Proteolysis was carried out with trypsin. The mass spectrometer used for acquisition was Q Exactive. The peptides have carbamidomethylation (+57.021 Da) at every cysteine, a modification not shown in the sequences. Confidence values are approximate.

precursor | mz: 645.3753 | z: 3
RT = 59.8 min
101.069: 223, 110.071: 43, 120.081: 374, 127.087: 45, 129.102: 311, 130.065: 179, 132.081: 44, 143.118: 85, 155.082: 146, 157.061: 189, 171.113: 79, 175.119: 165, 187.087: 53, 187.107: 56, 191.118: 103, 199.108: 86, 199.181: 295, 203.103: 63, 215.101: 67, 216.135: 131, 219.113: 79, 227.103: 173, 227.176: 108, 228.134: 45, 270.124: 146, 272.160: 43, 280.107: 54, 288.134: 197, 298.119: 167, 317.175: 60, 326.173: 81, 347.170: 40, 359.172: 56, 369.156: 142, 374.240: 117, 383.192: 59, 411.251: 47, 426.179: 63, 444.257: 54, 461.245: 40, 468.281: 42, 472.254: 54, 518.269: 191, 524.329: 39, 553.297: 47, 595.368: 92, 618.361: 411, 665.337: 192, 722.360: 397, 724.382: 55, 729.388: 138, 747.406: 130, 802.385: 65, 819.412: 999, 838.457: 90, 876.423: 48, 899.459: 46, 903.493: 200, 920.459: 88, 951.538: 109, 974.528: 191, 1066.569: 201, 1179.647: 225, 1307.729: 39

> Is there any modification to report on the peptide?
The answer is no.

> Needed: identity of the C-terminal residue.
Arginine [R].

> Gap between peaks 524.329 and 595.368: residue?
gap=71.039; residue=alanine (A); residue mass=71.037

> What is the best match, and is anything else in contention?
IIVDVSKLDLNEALHVR
Reliability: very strong
Other possibilities: none found

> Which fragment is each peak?
m/z 175.119: y1
m/z 411.251: y3
m/z 524.329: y4
m/z 595.368: y5
m/z 838.457: y7
m/z 951.538: y8
m/z 1066.569: y9
m/z 1179.647: y10
m/z 1307.729: y11
m/z 227.176: b2
m/z 199.181: a2
m/z 110.071: imm(H)
Likely also present: FAQPEVGLGITPGFGGTQR [z=3] - b2 219.113, b3 347.170, y4 461.245, y5 518.269, y6 665.337, y7 722.360, y8 819.412, b9 899.459, y9 920.459